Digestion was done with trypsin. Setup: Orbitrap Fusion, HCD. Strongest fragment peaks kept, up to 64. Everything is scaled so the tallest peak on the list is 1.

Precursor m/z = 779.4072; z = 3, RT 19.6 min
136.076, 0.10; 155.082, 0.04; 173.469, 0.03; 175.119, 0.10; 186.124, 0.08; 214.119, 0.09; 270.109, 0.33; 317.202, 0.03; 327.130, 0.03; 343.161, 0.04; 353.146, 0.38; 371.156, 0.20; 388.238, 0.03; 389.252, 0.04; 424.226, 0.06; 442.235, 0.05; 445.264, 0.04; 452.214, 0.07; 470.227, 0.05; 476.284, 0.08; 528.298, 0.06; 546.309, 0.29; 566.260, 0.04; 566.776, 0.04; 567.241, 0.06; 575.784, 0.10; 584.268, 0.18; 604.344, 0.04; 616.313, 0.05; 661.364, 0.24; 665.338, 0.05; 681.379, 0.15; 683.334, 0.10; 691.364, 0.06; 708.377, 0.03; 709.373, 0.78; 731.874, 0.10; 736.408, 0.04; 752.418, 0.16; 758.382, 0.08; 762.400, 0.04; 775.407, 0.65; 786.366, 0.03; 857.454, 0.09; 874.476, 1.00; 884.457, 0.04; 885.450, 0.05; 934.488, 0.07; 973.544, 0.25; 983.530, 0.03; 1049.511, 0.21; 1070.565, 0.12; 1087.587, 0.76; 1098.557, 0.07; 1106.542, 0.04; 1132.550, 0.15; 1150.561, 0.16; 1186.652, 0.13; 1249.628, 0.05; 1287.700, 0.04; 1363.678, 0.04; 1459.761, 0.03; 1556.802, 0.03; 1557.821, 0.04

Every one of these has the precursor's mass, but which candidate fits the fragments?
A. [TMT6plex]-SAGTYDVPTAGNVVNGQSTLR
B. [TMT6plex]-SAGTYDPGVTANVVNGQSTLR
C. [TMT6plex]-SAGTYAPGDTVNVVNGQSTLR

Candidate C, [TMT6plex]-SAGTYAPGDTVNVVNGQSTLR.

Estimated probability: 99%
Explained peaks:
| m/z | ion |
|---|---|
| 175.119 | y1 |
| 389.252 | y3 |
| 476.284 | y4 |
| 604.344 | y5 |
| 661.364 | y6 |
| 775.407 | y7 |
| 874.476 | y8 |
| 973.544 | y9 |
| 1087.587 | y10 |
| 1186.652 | y11 |
| 1287.700 | y12 |
| 1459.761 | y14 |
| 1556.802 | y15 |
| 317.202 | b1 |
| 388.238 | b2 |
| 445.264 | b3 |
| 546.309 | b4 |
| 709.373 | b5 |
| 934.488 | b8 |
| 1049.511 | b9 |
| 1150.561 | b10 |
| 1249.628 | b11 |
| 1363.678 | b12 |
| 186.124 | y3-H2O²⁺ |
| 758.382 | y7-NH3 |
| 857.454 | y8-NH3 |
| 1070.565 | y10-NH3 |
| 528.298 | b4-H2O |
| 691.364 | b5-H2O |
| 762.400 | b6-H2O |
| 1132.550 | b10-H2O |
| 681.379 | a5 |
| 155.082 | PG internal |
| 214.119 | VN internal |
| 270.109 | PGD internal |
| 371.156 | PGDT internal |
| 470.227 | PGDTV internal |
| 584.268 | PGDTVN internal |
| 136.076 | imm Y |